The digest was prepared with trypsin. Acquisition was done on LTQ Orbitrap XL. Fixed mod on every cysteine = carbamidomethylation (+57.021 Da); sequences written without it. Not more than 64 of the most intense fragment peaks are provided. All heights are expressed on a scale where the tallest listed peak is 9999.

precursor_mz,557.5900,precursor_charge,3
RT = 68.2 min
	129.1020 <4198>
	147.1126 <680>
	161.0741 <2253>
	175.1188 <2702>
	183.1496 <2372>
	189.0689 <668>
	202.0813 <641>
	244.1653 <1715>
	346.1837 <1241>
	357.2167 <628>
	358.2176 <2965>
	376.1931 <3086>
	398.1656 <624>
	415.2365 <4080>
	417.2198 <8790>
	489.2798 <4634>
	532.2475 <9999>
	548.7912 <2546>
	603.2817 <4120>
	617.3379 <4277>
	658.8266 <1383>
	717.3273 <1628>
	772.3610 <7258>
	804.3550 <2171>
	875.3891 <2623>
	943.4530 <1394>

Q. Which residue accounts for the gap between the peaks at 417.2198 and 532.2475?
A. Observed 115.0277, residue mass 115.0269, matched to aspartate (D).

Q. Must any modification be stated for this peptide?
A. No, nothing to report.

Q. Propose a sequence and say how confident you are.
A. GMGPDQPIASNADANGR
Estimated confidence: 0.99

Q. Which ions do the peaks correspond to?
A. a2+ (161.0741) | y1+ (175.1188) | b2+ (189.0689) | internal-SN (202.0813) | y3+ (346.1837) | internal-GPDQ (398.1656) | y4+ (417.2198) | y5+ (532.2475) | y6+ (603.2817) | y7+ (717.3273) | y8+ (804.3550) | y9+ (875.3891)

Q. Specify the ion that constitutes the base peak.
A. m/z: 532.2475 | Ion: y5+ | Description: the last 5 residues (DANGR), charge 1+